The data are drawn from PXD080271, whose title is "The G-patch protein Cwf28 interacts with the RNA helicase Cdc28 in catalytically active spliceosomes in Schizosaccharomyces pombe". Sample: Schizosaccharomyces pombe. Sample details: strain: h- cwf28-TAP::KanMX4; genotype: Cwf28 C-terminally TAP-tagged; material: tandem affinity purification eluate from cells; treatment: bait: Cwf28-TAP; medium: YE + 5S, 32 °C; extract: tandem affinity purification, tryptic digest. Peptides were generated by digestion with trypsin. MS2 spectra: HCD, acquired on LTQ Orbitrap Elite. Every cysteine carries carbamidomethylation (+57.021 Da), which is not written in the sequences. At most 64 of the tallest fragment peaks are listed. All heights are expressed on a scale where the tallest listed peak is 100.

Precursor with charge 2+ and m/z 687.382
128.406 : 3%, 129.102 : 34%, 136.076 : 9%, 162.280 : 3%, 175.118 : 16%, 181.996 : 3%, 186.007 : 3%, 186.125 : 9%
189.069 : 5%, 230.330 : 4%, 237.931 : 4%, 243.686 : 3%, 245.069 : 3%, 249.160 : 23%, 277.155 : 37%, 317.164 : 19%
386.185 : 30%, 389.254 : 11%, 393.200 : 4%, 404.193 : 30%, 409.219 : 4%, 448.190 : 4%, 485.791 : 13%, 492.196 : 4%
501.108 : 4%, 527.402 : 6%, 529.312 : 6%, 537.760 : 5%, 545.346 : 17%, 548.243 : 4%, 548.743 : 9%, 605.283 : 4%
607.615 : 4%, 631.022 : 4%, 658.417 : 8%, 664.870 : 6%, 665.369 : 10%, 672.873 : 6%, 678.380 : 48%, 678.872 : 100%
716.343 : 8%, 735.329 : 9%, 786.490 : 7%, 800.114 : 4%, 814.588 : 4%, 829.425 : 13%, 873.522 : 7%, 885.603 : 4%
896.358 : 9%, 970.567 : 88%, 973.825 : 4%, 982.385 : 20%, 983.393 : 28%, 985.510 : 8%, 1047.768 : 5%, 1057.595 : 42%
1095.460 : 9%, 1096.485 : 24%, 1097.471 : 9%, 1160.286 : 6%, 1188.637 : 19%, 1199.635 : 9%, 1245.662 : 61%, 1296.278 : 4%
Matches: {"KGMSPSQIGVTLR": "99%"}
Mods: none; Molecular formula: C58H104N18O18S; Explained intensity: 62%; Bonds covered: 10 of 12; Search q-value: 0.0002; Source protein: Small ribosomal subunit protein uS15 (rps13, P28189); Residues: 43-55; Order taken from the database: G9-V10, T11-L12
Interpreted peaks:
| m/z | ion |
|---|---|
| 678.87 | prec-NH3 2+ |
| 970.57 | y9 |
| 1245.66 | y12 |
| 678.38 | prec-H2O 2+ |
| 1057.60 | y10 |
| 386.19 | b4-H2O |
| 404.19 | b4 |
| 1188.64 | y11 |
| 317.16 | b3 |
| 545.35 | y5 |
| 175.12 | y1 |
| 829.43 | b8 |
| 485.79 | y9 2+ |
| 389.25 | y3 |
| 1199.64 | b12 |
| 186.13 | b2 |
| 658.42 | y6 |
| 716.34 | b7 |
| 985.51 | b10 |
| 873.52 | y8 |
| 786.49 | y7 |
| 529.31 | y10 2+ |
| 189.07 | int(GM) |